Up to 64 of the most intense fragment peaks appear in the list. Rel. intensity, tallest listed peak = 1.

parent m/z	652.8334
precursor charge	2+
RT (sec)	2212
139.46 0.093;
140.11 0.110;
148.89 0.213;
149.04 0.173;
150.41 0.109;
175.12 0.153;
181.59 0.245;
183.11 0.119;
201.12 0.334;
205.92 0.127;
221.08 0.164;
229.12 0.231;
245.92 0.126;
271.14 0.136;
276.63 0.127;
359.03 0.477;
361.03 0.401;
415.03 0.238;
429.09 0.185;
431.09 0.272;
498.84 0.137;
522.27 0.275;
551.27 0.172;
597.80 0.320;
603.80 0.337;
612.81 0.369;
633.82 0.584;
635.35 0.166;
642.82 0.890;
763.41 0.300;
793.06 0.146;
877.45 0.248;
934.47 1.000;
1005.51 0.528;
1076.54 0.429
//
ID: EVAAGNGAIFEAR
Reliability: 0.99
PTMs: none
Chemical formula: C56H89N17O19
Share of listed intensity explained: 37%
Protein: Copper-containing nitrite reductase (NVIE_019250, A0A060HHW1)
Measured neutral mass: 1303.652 Da
Order not fixed by the main ion series: E1-V2, G7-A8, F10-A12
Fragment annotation:
* 934.47 = y9
* 1005.51 = y10
* 1076.54 = y11
* 201.12 = a2
* 763.41 = y7
* 522.27 = y4
* 877.45 = y8
* 229.12 = b2
* 635.35 = y5
* 175.12 = y1

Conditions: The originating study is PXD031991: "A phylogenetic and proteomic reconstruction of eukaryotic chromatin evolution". Comparative proteomics of histones and chromatin proteins across eukaryotes and archaea, to map histone post-translational modifications and reconstruct chromatin evolution. Histones were acid-extracted from diverse species and analysed by LC-MS/MS; this deposit holds a single run from Acanthamoeba castellanii. Experimental condition: organism: Acanthamoeba castellanii; extract: acid-extracted histones. The enzyme used for digestion was trypsin. The measurements used Orbitrap Fusion Lumos as the mass spectrometer and HCD for fragmentation.